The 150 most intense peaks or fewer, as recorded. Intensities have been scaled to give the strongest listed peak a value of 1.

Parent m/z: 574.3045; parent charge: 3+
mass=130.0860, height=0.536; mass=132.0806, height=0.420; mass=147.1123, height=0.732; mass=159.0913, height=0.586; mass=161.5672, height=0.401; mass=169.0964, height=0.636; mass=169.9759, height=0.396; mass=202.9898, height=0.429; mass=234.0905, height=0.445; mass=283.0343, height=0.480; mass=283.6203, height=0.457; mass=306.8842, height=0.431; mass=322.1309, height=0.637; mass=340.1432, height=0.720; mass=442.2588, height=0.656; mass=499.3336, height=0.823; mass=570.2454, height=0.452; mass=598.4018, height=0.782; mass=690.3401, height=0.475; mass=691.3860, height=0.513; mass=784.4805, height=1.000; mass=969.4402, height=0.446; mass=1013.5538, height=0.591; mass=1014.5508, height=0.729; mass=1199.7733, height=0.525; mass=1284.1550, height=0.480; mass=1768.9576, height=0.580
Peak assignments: 147.1123 is y1, 499.3336 is y4, 598.4018 is y5, 784.4805 is y6, 1013.5538 is y8, 691.3860 is y12^2, 340.1432 is b3, 130.0860 is y1-NH3, 322.1309 is b3-H2O, 161.5672 is b3-H2O^2, 690.3401 is b7-H2O, 169.0964 is int PA, 159.0913 is Imm-W, 1014.5508 is y8 isotope
Best hit: MAHPATVNDWVRPVK
P(correct): 90%
Other candidates: none
Mods: none
Calculated mass: 1719.8879 Da
Precursor mass error: +2.2 ppm
Matched intensity: 60%
Protein match: trypsin (LOC115566650, A0A671WIX1)
Protein positions: 113-127
Species: Sparus aurata
Measured neutral mass: 1719.892 Da
Residues whose order the peaks leave open: M1-H3, P4-V7, N8-D9, R12-V14

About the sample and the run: Derived from Sparus aurata. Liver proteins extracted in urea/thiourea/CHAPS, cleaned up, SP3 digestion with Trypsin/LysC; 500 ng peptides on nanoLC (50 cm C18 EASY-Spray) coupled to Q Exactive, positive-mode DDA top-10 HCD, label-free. For digestion, trypsin was used. The instrument was Q Exactive.